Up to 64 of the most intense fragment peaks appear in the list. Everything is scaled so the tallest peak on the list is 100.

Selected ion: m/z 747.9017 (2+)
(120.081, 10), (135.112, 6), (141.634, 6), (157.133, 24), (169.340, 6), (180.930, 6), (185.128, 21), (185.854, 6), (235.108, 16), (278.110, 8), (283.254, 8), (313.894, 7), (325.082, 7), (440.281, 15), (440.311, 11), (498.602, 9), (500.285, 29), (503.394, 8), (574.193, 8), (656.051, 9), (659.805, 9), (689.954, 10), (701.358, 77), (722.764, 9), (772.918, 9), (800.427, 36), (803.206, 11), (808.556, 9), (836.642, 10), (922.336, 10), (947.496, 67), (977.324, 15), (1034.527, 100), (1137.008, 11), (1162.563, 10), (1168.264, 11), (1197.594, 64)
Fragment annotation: 500.285 -> y4; 701.358 -> y6; 800.427 -> y7; 947.496 -> y8; 1034.527 -> y9; 1197.594 -> y10; 185.128 -> b2; 157.133 -> a2; 235.108 -> SF internal; 120.081 -> immonium F
Peptide matches:
#1 ALLYSFVSNPEVR 99%
Error: +0.7 ppm
Cleavages seen: 7 of 12
Observed mass: 1493.789 Da
Order taken from the database: A1-L2, S8-N9, P10-R13

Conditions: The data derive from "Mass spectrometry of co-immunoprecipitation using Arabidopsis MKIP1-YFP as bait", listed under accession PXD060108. The material is from Arabidopsis thaliana. Experimental condition: strain: Col-0; extract: anti-YFP co-immunoprecipitate. The peptides result from digestion with trypsin. Spectrometer: Q Exactive. Processing: isotope clusters collapsed and converted to charge 1; other peaks left as measured.